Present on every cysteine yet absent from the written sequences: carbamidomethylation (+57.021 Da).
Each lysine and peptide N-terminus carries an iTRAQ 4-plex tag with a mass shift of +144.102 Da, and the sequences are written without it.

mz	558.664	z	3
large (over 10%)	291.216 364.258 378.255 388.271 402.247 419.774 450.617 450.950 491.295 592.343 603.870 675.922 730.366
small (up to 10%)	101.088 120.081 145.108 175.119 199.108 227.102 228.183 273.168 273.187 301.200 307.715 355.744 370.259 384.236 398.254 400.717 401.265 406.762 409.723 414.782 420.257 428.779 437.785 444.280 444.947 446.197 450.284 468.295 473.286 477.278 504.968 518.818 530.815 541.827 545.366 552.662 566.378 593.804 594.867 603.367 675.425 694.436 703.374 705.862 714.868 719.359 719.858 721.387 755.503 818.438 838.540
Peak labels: 145.108 cleaved tag | 273.168 b1 | 273.187 b2++ | 291.216 y1 | 378.255 b4++ | 400.717 y6-H2O++ | 402.247 y2-H2O | 409.723 y6++ | 419.774 b5-H2O++ | 420.257 y2 | 428.779 b5++ | 468.295 b6-H2O++ | 473.286 y3-H2O | 491.295 y3 | 541.827 b7++ | 545.366 b2 | 552.662 parent-H2O+++ | 592.343 y4 | 703.374 y5-H2O | 721.387 y5 | 755.503 b4 | 818.438 y6 | 838.540 b5-H2O
Best candidate: QKPITPETAEK
Match probability: 0.99
Alternatives: none
Modified residues: only the fixed ones; Monoisotopic mass: 1672.9725 Da; Share of listed intensity explained: 37%; Observed mass: 1672.970 Da

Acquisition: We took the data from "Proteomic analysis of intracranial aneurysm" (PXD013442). Sample organism: Homo sapiens. The study examines the proteomic basis of intracranial aneurysm formation, rupture and subsequent cerebral vasospasm. Pooled brain vessel tissue and serum from three patient subgroups with intracranial aneurysm and a control group without cerebrovascular disorder were compared by iTRAQ labelling, with each run holding all four groups. Digestion was done with trypsin. Spectra were acquired by HCD fragmentation; the instrument was LTQ Orbitrap.